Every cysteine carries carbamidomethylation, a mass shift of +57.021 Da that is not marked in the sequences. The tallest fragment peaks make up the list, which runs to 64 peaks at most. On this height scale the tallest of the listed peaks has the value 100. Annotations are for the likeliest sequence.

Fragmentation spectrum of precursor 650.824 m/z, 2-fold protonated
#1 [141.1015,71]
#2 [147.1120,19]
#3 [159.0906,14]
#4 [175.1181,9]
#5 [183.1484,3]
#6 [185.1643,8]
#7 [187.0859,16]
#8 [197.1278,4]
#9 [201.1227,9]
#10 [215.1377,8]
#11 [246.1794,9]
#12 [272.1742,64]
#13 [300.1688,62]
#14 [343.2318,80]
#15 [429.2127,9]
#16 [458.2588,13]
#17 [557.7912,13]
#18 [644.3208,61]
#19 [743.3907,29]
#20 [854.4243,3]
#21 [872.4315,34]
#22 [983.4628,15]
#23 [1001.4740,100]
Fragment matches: 147.1120 is y1+; 246.1794 is y2+; 343.2318 is y3+; 458.2588 is y4+; 644.3208 is y6+; 743.3907 is y7+; 872.4315 is y8+; 1001.4740 is y9+; 300.1688 is b2+; 429.2127 is b3+; 854.4243 is y8-H2O+; 983.4628 is y9-H2O+; 272.1742 is a2+; 197.1278 is internal-PV; 159.0906 is immonium W
Plausible peptides:
  LWEEVGEDPVK 99%
Formula: C59H89N13O20
Bonds covered: 8 of 10
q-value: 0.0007
Precursor neutral mass: 1299.633 Da

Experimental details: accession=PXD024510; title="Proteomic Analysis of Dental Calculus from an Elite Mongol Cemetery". Recorded for this sample: organism: Homo sapiens; material: dental calculus (archaeological); extract: SP3 protein extraction, trypsin digest. Protein digestion was performed with trypsin. Instrument | Q Exactive.